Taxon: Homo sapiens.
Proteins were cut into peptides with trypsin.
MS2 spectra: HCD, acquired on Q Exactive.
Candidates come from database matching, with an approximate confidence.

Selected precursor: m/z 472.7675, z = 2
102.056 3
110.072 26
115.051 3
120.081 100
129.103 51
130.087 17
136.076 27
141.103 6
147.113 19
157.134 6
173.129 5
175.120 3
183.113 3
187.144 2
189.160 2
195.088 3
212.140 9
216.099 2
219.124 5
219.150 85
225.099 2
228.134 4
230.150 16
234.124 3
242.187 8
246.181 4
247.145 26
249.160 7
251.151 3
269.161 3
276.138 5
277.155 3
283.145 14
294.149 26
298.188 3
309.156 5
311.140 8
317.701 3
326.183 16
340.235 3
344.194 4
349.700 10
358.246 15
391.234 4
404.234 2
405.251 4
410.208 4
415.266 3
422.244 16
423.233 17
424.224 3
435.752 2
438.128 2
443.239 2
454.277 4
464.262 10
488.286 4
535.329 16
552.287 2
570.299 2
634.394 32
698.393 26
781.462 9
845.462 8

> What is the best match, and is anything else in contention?
VFYLKM(+15.99)K
Match confidence: 99%
Could also be: none close

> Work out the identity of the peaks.
imm. F: 120.08
a(2): 219.15
y(1)-H2O: 129.10
y(5)-CH4SO: 634.39
imm. Y: 136.08
y(2): 294.15
y(5): 698.39
b(2): 247.15
y(1): 147.11
y(1)-NH3: 130.09
y(6)(2+): 423.23
y(2)-CH4SO: 230.15
y(4): 535.33
y(3): 422.24
y(3)-CH4SO: 358.25
internal FY-CO: 283.15
y(5)(2+): 349.70
y(6)-CH4SO: 781.46
internal LK: 242.19
internal FY: 311.14
y(6): 845.46
internal YL-CO: 249.16
y(2)-H2O: 276.14
b(3): 410.21
y(6)-CH4SO(2+): 391.23
internal YLK: 405.25
internal FYL: 424.22
internal YL: 277.16
y(5)-CH4SO(2+): 317.70
internal YLKM(+15.99): 552.29
y(3)-H2O: 404.23